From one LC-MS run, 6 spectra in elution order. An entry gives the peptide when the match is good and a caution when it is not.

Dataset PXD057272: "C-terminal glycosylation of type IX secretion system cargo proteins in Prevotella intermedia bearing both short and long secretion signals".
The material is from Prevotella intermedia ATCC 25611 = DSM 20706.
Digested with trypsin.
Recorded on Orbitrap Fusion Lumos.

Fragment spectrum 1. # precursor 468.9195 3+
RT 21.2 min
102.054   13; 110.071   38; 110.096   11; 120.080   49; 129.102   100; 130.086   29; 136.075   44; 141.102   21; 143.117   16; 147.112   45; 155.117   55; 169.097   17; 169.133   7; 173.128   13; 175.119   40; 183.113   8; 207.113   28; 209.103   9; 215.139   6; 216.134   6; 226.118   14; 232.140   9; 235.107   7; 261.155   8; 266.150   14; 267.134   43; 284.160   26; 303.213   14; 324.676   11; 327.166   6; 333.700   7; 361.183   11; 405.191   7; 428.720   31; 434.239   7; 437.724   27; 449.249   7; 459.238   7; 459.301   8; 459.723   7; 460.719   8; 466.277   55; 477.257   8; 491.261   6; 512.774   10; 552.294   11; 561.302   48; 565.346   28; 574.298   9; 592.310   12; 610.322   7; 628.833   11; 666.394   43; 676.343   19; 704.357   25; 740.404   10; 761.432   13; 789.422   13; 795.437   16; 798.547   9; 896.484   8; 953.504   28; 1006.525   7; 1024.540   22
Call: [+26.0157]-EKPAGTETVYKR
Estimated confidence: probable
Modified residues: an acetaldehyde adduct on the N-terminus
Peak identities:
175.119 y1
303.213 y2
466.277 y3
565.346 y4
666.394 y5
333.700 y5^2
795.437 y6
896.484 y7
953.504 y8
477.257 y8^2
1024.540 y9
512.774 y9^2
561.302 y10^2
284.160 b2
610.322 b6
449.249 y3-NH3
1006.525 y9-H2O
552.294 y10-H2O^2
266.150 b2-H2O
267.134 b2-NH3
434.239 b4-H2O
491.261 b5-H2O
592.310 b6-H2O
361.183 b7-H2O^2
141.102 PA-CO internal
169.097 PA internal
226.118 PAG internal
327.166 PAGT internal
102.054 E immonium
136.075 Y immonium

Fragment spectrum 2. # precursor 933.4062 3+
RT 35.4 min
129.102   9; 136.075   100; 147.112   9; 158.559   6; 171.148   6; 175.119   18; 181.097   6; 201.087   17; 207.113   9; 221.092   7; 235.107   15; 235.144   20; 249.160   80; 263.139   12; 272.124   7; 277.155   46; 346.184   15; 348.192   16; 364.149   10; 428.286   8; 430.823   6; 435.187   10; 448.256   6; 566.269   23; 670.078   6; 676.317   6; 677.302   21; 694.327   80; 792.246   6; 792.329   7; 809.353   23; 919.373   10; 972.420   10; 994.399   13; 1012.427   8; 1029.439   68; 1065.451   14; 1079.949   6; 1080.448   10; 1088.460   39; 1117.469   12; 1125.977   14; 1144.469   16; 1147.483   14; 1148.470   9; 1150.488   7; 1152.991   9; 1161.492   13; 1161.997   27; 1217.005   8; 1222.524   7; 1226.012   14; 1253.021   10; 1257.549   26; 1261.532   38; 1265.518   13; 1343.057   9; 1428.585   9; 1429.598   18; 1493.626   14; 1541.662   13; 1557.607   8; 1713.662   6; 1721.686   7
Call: IYAEAGW[+15.9949]NRYEGDLDGYDQGYGNR
Estimated confidence: likely
Peak identities:
175.119 y1
346.184 y3
566.269 y5
694.327 y6
809.353 y7
972.420 y8
1029.439 y9
1144.469 y10
1257.549 y11
1429.598 y13
1125.977 y19^2
1161.492 y20^2
1226.012 y21^2
1261.532 y22^2
1343.057 y23^2
277.155 b2
348.192 b3
1541.662 b13
677.302 y6-NH3
792.329 y7-NH3
1088.460 y18-H2O^2
1117.469 y19-NH3^2
1217.005 y21-H2O^2
1253.021 y22-NH3^2
249.160 a2
201.087 AE internal
207.113 YA-CO internal
221.092 GY internal
235.107 YA internal
272.124 AEA internal
364.149 YAE internal
435.187 YAEA internal
136.075 Y immonium
1161.997 y20^2 13C

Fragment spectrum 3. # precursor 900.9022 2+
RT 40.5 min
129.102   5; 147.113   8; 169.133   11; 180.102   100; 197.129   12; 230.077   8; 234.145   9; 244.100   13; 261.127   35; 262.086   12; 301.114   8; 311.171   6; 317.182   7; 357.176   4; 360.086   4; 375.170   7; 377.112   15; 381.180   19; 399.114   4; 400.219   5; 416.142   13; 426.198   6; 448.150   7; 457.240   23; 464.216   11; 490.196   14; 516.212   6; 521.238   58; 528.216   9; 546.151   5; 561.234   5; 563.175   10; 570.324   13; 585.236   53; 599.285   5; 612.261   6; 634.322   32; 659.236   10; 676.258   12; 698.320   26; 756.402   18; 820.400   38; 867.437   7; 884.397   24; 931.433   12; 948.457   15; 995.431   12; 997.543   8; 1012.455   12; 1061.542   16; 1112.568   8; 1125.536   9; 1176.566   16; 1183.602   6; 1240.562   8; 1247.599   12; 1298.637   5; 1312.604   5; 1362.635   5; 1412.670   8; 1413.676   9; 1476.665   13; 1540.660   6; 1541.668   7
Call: LM[+15.9949]NDADLQWLGMM[+31.9898]SK
Estimated confidence: possible
Not ruled out: LM[+15.9949]NDADLQWLGM[+31.9898]MSK (unlikely)
These differ only in where the modification sits.
Peak identities under the best match:
147.113 y1
234.145 y2
528.216 y4
585.236 y5
698.320 y6
884.397 y7
1012.455 y8
1125.536 y9
1240.562 y10
1540.660 y13
261.127 b2
375.170 b3
490.196 b4
561.234 b5
676.258 b6
129.102 y1-H2O
995.431 y8-NH3
197.129 b2-CH4SO
311.171 b3-CH4SO
426.198 b4-CH4SO
612.261 b6-CH4SO
659.236 b6-NH3
301.114 NDA internal
357.176 DLQ internal
377.112 M[+15.9949]ND internal
416.142 NDAD internal
448.150 M[+15.9949]NDA internal
1541.668 y13 13C

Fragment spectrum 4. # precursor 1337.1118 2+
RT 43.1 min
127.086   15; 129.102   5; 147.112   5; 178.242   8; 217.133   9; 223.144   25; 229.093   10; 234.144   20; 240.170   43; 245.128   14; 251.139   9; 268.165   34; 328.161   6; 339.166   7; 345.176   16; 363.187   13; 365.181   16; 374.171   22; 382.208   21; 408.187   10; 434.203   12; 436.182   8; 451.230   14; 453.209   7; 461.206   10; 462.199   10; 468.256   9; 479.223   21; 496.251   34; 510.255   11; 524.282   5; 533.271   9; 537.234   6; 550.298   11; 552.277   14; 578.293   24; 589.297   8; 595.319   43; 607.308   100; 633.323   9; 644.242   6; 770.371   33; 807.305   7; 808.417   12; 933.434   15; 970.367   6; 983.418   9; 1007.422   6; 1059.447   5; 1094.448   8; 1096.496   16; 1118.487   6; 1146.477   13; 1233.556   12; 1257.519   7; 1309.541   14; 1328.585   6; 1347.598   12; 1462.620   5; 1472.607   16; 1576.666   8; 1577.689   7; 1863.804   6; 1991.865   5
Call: [+26.0157]-QLNNVSGASSLNDNHYYYPFESK
Estimated confidence: probable
Modified residues: an acetaldehyde adduct on the N-terminus
Peak identities:
147.112 y1
234.144 y2
363.187 y3
510.255 y4
607.308 y5
770.371 y6
933.434 y7
1096.496 y8
1233.556 y9
1347.598 y10
1462.620 y11
1576.666 y12
1863.804 y15
1991.865 y17
268.165 b2
382.208 b3
496.251 b4
595.319 b5
129.102 y1-H2O
345.176 y3-H2O
589.297 y5-H2O
251.139 b2-NH3
365.181 b3-NH3
479.223 b4-NH3
578.293 b5-NH3
127.086 a1
240.170 a2
468.256 a4
217.133 PF-CO internal
229.093 NN internal
245.128 PF internal
328.161 NNV internal
374.171 PFE internal
461.206 PFES internal
537.234 YPFE internal

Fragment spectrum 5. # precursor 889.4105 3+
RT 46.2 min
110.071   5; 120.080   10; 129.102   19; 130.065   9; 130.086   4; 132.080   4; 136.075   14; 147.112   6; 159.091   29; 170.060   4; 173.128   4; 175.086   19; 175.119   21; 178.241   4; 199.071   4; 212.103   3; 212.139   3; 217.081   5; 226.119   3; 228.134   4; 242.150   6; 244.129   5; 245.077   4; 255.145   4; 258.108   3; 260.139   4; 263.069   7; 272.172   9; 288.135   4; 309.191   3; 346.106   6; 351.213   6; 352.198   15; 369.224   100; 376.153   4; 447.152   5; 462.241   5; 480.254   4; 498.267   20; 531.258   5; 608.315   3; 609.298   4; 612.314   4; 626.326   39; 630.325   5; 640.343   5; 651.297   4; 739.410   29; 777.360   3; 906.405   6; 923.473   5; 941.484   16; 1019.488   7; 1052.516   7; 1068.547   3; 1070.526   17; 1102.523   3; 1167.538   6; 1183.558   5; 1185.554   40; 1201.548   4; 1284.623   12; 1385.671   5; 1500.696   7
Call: WTDKVM[+15.9949]ELMDTVDEW[+31.9898]IQEPPR
Estimated confidence: probable
Modified residues: oxidation on M6 and dioxidation on W15
Elemental formula: C116H176N28O40S2
Peak identities:
175.119 y1
272.172 y2
369.224 y3
498.267 y4
626.326 y5
739.410 y6
1201.548 y9
288.135 b2
531.258 b4
630.325 b5
777.360 b6
906.405 b7
1019.488 b8
255.145 y2-NH3
351.213 y3-H2O
352.198 y3-NH3
480.254 y4-H2O
608.315 y5-H2O
609.298 y5-NH3
612.314 b5-H2O
260.139 a2
199.071 TD-H2O internal
217.081 TD internal
242.150 IQ internal
244.129 DK internal
245.077 DE internal
258.108 QE internal
376.153 VM[+15.9949]E internal
159.091 W immonium

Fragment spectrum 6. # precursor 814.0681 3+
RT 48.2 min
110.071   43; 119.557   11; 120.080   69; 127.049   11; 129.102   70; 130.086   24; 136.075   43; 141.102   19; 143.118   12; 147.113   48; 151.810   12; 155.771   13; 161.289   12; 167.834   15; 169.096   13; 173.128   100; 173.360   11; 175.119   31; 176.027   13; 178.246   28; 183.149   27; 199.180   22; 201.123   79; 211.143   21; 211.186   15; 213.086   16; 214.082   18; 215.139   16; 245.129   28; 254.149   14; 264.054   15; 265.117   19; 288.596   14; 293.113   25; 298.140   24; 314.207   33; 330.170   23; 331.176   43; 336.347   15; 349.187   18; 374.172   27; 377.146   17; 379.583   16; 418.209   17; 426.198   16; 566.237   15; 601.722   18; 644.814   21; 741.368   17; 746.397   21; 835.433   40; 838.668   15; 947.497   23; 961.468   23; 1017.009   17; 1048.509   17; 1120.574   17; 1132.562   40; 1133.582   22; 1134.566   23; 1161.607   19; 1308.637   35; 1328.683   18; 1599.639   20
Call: TVLIYGHYDVM[+15.9949]PAEPFELW[+15.9949]K
Estimated confidence: possible
Peak identities:
147.113 y1
349.187 y2
835.433 y6
1132.562 y9
201.123 b2
314.207 b3
947.497 b8
1308.637 b11
129.102 y1-H2O
130.086 y1-NH3
331.176 y2-H2O
173.128 a2
298.140 PAE internal
374.172 EPF internal
110.071 H immonium
120.080 F immonium
136.075 Y immonium